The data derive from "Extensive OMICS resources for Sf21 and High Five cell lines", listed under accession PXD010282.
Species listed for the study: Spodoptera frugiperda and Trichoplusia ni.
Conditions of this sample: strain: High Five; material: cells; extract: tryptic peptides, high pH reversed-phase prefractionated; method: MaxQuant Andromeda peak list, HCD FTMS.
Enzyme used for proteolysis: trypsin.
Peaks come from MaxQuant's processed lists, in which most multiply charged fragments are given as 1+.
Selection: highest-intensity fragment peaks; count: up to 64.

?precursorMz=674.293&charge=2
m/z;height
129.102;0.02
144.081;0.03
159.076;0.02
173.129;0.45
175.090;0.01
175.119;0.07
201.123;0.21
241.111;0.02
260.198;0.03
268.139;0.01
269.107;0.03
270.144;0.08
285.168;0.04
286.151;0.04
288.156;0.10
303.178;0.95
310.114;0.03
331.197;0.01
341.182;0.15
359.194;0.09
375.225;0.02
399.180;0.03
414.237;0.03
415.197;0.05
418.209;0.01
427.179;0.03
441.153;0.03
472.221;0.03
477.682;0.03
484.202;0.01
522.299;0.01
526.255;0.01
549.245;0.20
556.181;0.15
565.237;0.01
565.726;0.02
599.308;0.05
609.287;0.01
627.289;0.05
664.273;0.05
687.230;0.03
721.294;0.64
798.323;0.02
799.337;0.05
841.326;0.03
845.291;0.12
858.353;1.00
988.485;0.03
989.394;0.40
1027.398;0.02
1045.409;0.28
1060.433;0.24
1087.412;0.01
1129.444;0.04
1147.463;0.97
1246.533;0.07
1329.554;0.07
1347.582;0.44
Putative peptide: TVSAMHGDMDQR
Estimated probability: 0.99
Formula: C52H86N18O20S2; Monoisotopic mass: 1346.5707 Da; Explained intensity: 90%; Cleavages seen: 11 of 11; Cleavage: one end was not made by the enzyme; Order not fixed by the main ion series: none
Peaks accounted for: 159.076 (internal SA) | 173.129 (a2) | 175.119 (y1) | 201.123 (b2) | 241.111 (internal MH-CO) | 269.107 (internal MH) | 270.144 (b3-H2O) | 285.168 (y2-H2O) | 286.151 (y2-NH3) | 288.156 (b3) | 303.178 (y2) | 310.114 (internal HGD) | 331.197 (a4) | 341.182 (b4-H2O) | 359.194 (b4) | 418.209 (y3) | 427.179 (internal SAMH) | 441.153 (internal MHGD) | 472.221 (b5-H2O) | 549.245 (y4) | 565.726 (y10-NH3++) | 609.287 (b6-H2O) | 627.289 (b6) | 664.273 (y5) | 721.294 (y6) | 799.337 (b8) | 841.326 (y7-NH3) | 858.353 (y7) | 989.394 (y8) | 1027.398 (b10-H2O) | 1045.409 (b10) | 1060.433 (y9) | 1129.444 (y10-H2O) | 1147.463 (y10) | 1246.533 (y11) | 1347.582 (precursor)